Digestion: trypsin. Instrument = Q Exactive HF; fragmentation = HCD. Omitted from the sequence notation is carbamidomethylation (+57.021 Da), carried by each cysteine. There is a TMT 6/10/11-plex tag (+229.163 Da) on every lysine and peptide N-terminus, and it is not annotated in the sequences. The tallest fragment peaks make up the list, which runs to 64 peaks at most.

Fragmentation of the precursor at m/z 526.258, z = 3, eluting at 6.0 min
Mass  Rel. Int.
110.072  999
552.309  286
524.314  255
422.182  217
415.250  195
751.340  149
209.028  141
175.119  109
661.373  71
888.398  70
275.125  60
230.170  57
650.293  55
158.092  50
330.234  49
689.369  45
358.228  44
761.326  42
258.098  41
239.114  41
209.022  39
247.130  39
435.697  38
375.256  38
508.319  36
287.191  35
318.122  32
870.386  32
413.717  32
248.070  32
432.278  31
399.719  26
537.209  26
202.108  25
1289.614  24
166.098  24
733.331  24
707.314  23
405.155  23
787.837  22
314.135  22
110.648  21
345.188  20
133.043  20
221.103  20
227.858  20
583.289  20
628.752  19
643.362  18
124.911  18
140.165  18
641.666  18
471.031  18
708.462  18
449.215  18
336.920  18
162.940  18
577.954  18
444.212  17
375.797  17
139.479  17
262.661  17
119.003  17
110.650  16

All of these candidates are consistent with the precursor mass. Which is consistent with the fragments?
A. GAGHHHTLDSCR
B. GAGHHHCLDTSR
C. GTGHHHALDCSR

Answer: A, GAGHHHTLDSCR.

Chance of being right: 99%
Labelled peaks: 110.072 [imm H], 133.043 [imm C(cam)], 158.092 [y1-NH3], 175.119 [y1], 221.103 [internal HT-H2O], 230.170 [tag ion], 239.114 [internal HT], 247.130 [internal HH-CO], 248.070 [internal SC], 275.125 [internal HH], 287.191 [b1], 318.122 [y2-NH3], 330.234 [a2], 345.188 [b5^2], 358.228 [b2], 405.155 [y3-NH3], 413.717 [b6^2], 415.250 [b3], 422.182 [y3], 435.697 [y7-H2O^2], 524.314 [a4], 537.209 [y4], 552.309 [b4], 650.293 [y5], 661.373 [a5], 689.369 [b5], 733.331 [y6-H2O], 751.340 [y6], 870.386 [y7-H2O], 888.398 [y7]